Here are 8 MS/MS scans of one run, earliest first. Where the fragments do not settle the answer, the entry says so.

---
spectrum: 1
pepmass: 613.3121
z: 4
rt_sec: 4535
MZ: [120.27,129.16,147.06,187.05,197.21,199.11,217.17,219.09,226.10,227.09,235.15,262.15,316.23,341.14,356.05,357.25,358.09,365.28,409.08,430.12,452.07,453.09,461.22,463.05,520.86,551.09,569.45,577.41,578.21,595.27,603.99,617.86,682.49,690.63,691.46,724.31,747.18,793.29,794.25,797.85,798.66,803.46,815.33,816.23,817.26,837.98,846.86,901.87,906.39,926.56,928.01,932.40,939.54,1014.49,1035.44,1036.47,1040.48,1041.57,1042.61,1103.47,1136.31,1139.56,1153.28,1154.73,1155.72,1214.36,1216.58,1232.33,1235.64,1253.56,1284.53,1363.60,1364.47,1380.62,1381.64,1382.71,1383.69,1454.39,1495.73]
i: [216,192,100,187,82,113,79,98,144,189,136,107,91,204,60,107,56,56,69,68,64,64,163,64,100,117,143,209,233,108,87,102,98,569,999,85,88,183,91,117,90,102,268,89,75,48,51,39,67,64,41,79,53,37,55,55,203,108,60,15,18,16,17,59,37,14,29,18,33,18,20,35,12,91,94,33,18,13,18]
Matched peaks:
y1-H2O: 129.16
y1: 147.06
b2-H2O: 217.17
b2: 235.15
b3-H2O: 316.23
y3: 365.28
y4: 452.07
y12 3+: 461.22
y9 2+: 520.86
b5-NH3 or y10 2+: 578.21
b5: 595.27
y12 2+: 690.63
b6-H2O: 724.31
y13 2+: 747.18
y14 2+: 797.85
y7: 815.33
y7 13C: 816.23
y16 2+: 928.01
b8-NH3: 939.54
y9: 1040.48
y9 13C: 1041.57
y10: 1154.73
y10 13C: 1155.72
y12-NH3: 1363.60
y12-NH3 13C: 1364.47
y12: 1380.62
Proposed peptides:
* FSVFNFLTIPENPKPHESSMK selected as M+1 (prob. 99%)
PTMs: none
Calculated monoisotopic mass: 2448.2148 Da
Matched intensity: 39%
Bond coverage: 11 of 20
Residues the ladder does not order: F1-S2, V3-N5, F6-L7, P10-E11, P13-K14, P15-E17, S19-M20

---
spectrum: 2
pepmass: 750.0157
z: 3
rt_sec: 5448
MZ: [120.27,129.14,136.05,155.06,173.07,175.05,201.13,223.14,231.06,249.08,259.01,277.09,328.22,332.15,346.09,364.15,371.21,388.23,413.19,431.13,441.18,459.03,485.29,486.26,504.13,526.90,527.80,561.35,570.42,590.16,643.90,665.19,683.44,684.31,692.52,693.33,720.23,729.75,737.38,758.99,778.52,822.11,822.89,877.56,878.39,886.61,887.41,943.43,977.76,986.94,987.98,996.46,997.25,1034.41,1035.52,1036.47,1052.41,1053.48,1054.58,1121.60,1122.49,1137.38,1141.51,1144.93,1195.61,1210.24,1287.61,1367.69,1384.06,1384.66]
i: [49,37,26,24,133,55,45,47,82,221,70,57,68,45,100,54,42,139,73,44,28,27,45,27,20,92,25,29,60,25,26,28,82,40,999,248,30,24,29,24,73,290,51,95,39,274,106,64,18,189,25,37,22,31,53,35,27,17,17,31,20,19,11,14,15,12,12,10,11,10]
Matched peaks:
y1: 175.05
a2: 249.08
b2-H2O: 259.01
b2: 277.09
b3-H2O: 346.09
b3: 364.15
y3-NH3: 371.21
y3: 388.23
y4-H2O: 485.29
y9 2+: 526.90
y10-H2O 2+: 561.35
y10 2+: 570.42
y11 2+: 643.90
y12-H2O 2+: 683.44
y12 2+: 692.52
y6: 737.38
y14 2+: 778.52
y15 2+: 822.11
y16-H2O 2+: 877.56
y16 2+: 886.61
y18 2+: 986.94
y9-H2O: 1034.41
y9-NH3: 1035.52
y9-NH3 13C: 1036.47
y9: 1052.41
y9 13C: 1053.48
Proposed peptides:
* EFSIESGDPFSPFAFSN[+0.9840]GRR (prob. 98%)
PTMs: deamidation on N17
Calculated monoisotopic mass: 2247.0233 Da
Matched intensity: 64%
Bond coverage: 12 of 19
Residues the ladder does not order: E1-F2, G7-D8, P12-A14, F15-N17, G18-R19

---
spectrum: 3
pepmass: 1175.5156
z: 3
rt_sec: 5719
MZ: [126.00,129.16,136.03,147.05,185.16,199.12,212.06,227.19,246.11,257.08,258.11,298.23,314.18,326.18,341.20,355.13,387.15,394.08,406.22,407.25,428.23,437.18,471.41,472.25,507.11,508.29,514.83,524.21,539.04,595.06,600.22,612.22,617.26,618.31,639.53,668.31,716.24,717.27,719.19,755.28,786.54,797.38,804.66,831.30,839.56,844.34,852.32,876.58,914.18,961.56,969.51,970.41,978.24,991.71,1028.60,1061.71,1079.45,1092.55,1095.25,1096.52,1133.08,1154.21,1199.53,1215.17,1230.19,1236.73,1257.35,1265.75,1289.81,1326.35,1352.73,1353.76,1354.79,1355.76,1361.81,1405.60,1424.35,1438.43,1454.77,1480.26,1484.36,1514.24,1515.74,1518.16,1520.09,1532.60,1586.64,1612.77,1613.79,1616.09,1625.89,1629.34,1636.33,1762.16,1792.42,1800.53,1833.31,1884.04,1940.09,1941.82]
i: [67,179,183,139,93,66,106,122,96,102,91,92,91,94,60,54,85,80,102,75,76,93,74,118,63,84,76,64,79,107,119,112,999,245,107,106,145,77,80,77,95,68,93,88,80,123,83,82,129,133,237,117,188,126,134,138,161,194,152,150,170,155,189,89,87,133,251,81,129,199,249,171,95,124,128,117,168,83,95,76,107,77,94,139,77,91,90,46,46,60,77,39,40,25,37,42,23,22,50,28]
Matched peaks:
Y immonium: 136.03
y1: 147.05
y2-H2O: 257.08
y3: 406.22
b4-H2O: 437.18
b9 2+: 514.83
y5-NH3: 600.22
y5: 617.26
y5 13C: 618.31
y6: 716.24
y6 13C: 717.27
y7: 844.34
y17 2+: 969.51
y9: 1092.55
b12-H2O or y11: 1326.35
b14: 1586.64
y14: 1612.77
y14 13C: 1613.79
b29-H2O 2+: 1616.09
Proposed peptides:
* YFSGEEADEMNALEPEVGNDAYTFQVPNMQK selected as M+1 (prob. 90%)
PTMs: none
Calculated monoisotopic mass: 3522.5232 Da
Matched intensity: 29%
Bond coverage: 9 of 30
Residues the ladder does not order: Y1-E9, M10-E14, P15-V17, G18-Y22, T23-F24, P27-N28, M29-Q30

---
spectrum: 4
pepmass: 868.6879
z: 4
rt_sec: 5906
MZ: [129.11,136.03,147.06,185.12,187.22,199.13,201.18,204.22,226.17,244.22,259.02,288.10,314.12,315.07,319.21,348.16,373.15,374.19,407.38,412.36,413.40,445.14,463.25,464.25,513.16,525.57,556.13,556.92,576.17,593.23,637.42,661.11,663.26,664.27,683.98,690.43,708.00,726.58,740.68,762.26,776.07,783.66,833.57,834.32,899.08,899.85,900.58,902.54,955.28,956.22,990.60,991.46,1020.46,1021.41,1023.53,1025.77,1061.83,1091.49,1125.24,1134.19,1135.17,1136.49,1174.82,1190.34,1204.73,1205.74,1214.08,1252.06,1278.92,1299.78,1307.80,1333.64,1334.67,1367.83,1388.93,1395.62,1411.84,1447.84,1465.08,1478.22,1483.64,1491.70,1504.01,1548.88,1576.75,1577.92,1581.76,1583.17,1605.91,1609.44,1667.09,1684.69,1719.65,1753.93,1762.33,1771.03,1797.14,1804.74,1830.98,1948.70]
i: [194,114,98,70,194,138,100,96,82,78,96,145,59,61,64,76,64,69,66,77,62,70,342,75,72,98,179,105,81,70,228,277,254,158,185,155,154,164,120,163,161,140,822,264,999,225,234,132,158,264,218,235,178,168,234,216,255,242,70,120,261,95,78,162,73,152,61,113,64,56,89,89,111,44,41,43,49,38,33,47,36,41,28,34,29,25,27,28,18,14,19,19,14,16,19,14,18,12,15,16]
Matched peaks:
y1-H2O: 129.11
y1: 147.06
y2: 204.22
a3: 244.22
y4: 348.16
y5-H2O: 445.14
y5: 463.25
y5 13C: 464.25
y6: 576.17
b18 3+: 637.42
b19 3+: 661.11
y7: 663.26
b14 2+: 740.68
y8: 762.26
b15 2+: 776.07
b16 2+: 833.57
b17 2+: 899.08
b18 2+: 955.28
b19 2+: 991.46
y10: 1020.46
y11: 1091.49
y12: 1204.73
y13: 1333.64
y26 2+: 1367.83
y15: 1491.70
Proposed peptides:
* TIGAKPVAHIDQFTADMLASAELAEEVSLN[+0.9840]GSGK (prob. 98%)
PTMs: deamidation on N30
Calculated monoisotopic mass: 3470.7239 Da
Matched intensity: 42%
Bond coverage: 18 of 33
Residues the ladder does not order: T1-A8, H9-T14, S20-A21, G31-S32

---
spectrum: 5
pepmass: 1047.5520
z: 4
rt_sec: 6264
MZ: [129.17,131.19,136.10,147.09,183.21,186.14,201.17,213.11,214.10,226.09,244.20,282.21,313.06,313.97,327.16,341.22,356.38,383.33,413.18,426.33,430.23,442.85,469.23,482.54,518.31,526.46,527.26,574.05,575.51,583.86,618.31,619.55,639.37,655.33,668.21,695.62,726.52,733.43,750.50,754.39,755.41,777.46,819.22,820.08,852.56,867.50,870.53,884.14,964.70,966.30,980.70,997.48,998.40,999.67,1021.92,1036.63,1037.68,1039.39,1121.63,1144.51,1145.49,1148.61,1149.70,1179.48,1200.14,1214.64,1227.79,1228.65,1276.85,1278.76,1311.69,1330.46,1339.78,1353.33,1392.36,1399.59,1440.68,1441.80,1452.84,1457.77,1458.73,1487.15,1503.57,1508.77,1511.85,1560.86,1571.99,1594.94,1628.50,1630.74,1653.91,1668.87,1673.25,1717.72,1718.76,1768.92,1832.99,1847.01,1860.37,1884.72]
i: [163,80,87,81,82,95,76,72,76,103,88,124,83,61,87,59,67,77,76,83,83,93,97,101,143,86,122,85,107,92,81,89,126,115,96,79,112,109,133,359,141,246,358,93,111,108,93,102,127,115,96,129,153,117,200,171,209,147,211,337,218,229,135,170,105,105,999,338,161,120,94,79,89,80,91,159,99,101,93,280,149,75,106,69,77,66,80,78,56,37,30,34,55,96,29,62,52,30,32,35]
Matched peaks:
y1-H2O: 129.17
y1: 147.09
y2-NH3: 201.17
b3: 313.06
b8 2+: 426.33
b10 2+: 518.31
y5: 618.31
b6: 655.33
b13 2+: 695.62
y6: 733.43
b7: 754.39
b7 13C: 755.41
y21 3+: 819.22
y22 3+: 852.56
y16 2+ or b9: 964.70
b19-H2O 2+: 999.67
y9: 1144.51
y9 13C: 1145.49
b11: 1148.61
b11 13C: 1149.70
y20 2+: 1179.48
y21 2+: 1227.79
b12: 1276.85
y24 2+: 1399.59
y12-NH3: 1440.68
y12-NH3 13C: 1441.80
y12: 1457.77
y12 13C: 1458.73
Proposed peptides:
* SPQDKVVPIAIQLNQTPGEENPIFLPTDPKWDWTLAK selected as M+1 (prob. 40%)
* SPQDKVVPIAIQLNQTPGEEN[+0.9840]PIFLPTDPKWDWTLAK (prob. 20%)

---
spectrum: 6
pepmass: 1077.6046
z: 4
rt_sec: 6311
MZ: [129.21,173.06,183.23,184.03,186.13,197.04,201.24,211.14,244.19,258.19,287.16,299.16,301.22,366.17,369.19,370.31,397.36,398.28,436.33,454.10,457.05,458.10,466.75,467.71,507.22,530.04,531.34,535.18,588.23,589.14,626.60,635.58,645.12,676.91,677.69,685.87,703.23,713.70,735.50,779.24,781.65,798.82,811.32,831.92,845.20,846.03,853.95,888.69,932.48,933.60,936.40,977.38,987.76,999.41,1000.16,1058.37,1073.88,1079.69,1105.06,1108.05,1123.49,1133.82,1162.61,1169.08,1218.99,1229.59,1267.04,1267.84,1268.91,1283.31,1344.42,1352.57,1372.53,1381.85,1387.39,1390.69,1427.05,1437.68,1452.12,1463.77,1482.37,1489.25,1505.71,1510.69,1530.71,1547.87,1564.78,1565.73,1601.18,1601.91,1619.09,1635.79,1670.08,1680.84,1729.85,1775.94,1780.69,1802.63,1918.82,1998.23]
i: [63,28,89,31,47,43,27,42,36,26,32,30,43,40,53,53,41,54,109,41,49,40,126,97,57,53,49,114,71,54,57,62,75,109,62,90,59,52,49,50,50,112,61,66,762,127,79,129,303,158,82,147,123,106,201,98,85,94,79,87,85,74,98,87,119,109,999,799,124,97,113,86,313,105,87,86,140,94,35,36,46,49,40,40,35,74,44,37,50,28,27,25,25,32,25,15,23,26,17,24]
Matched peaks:
a2: 173.06
b2-H2O: 183.23
b2: 201.24
y3: 369.19
y8 2+: 466.75
y23 3+: 845.20
y8: 932.48
y8 13C: 933.60
b18 2+: 936.40
b9: 977.38
y23 2+: 1267.04
y26-H2O 2+: 1427.05
b15: 1564.78
b15 13C: 1565.73
y18: 1998.23
Proposed peptides:
* ISLSFNSLDPFGTGQPLPPLQVPQQVAQTTVIPPLKKPPR selected as M+1 (prob. 35%)
* ISLSFNSLDPFGTGQPLPPLQVPQQVAQ[+0.9840]TTVIPPLKKPPR (prob. 5%)
* ISLSFNSLDPFGTGQPLPPLQVPQQ[+0.9840]VAQTTVIPPLKKPPR (prob. 5%)
* ISLSFNSLDPFGTGQPLPPLQ[+0.9840]VPQQVAQTTVIPPLKKPPR (prob. 5%)
A deamidated peptide is hard to tell from a heavier isotope of the unmodified one.

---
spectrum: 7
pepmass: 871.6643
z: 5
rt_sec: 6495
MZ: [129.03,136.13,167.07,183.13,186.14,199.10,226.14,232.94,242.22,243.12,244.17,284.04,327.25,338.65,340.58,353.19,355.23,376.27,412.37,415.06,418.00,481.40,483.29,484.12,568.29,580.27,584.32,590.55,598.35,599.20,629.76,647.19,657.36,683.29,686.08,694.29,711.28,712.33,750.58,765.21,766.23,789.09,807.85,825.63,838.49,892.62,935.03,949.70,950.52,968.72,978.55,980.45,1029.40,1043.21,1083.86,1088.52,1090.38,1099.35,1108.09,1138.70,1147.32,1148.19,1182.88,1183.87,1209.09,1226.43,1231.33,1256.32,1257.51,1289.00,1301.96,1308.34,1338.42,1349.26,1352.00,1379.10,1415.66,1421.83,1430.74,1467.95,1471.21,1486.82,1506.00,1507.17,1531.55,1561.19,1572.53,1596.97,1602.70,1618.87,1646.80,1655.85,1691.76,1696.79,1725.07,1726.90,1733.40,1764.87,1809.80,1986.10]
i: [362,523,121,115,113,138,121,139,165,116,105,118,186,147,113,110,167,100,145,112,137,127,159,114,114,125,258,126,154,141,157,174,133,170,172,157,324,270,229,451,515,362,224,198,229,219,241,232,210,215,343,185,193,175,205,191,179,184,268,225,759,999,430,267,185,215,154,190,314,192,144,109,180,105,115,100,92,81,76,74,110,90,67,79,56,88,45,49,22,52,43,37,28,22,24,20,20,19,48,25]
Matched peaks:
y1-H2O: 129.03
Y immonium: 136.13
b2-H2O: 167.07
y3 2+: 199.10
b3: 242.22
y2: 284.04
a4: 327.25
b4: 355.23
b7-H2O: 694.29
y19 3+: 765.21
y20 3+: 789.09
b8: 825.63
y8: 980.45
y19 2+: 1147.32
y20 2+: 1182.88
y21 2+: 1256.32
b25 2+: 1338.42
b14: 1421.83
b28-H2O 2+: 1507.17
Proposed peptides:
* LAGLEQ[+0.9840]VIPSLGQNSGNYFAPIQFEERADKVDILEILHK selected as M+1 (prob. 40%)
* LAGLEQVIPSLGQNSGNYFAPIQFEERADKVDILEILHK selected as M+2 (prob. 25%)
* LAGLEQVIPSLGQN[+0.9840]SGNYFAPIQFEERADKVDILEILHK selected as M+1 (prob. 5%)
A deamidated peptide is hard to tell from a heavier isotope of the unmodified one.

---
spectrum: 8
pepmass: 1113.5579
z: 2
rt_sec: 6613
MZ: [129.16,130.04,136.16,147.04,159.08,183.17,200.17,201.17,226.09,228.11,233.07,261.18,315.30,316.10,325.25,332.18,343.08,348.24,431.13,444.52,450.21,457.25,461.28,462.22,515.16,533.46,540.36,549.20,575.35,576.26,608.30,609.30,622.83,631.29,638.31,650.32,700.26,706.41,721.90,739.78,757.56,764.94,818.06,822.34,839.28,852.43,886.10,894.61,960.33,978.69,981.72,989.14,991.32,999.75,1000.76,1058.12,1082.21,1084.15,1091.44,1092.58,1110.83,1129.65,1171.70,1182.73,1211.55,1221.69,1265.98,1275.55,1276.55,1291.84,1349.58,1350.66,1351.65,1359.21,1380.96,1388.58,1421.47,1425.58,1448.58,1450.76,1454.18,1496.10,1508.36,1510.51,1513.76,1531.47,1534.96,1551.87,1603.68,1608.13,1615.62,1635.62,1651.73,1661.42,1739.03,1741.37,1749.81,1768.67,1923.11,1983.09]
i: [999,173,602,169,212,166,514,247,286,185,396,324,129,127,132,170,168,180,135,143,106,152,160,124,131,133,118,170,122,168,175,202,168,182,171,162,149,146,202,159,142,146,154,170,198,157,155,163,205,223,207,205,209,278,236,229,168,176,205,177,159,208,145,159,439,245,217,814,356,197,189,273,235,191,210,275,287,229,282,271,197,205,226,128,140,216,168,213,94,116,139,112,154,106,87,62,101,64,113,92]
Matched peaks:
y1-H2O: 129.16
Y immonium: 136.16
y1: 147.04
a2: 200.17
b2: 228.11
b3: 325.25
y3: 332.18
y4: 461.28
b5: 575.35
y5: 608.30
y8: 978.69
y17 2+: 999.75
y9: 1091.44
y9 13C: 1092.58
y11: 1349.58
y12: 1448.58
Proposed peptides:
* NIPYSTTVEELQEIFENAK selected as M+1 (prob. 98%)
PTMs: none
Calculated monoisotopic mass: 2224.0899 Da
Matched intensity: 22%
Bond coverage: 11 of 18
Residues the ladder does not order: N1-I2, Y4-S5, Q12-I14, N17-A18

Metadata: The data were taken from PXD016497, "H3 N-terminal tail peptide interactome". The biological material was derived from Xenopus laevis. Experimental condition: material: egg extract; extract: biotinylated H3.3 N-terminal tail peptide pull-down, streptavidin beads. Digestion enzyme: trypsin. How were the spectra acquired? On Orbitrap Fusion, using HCD. MS2 resolution: low (0.5 m/z tolerance).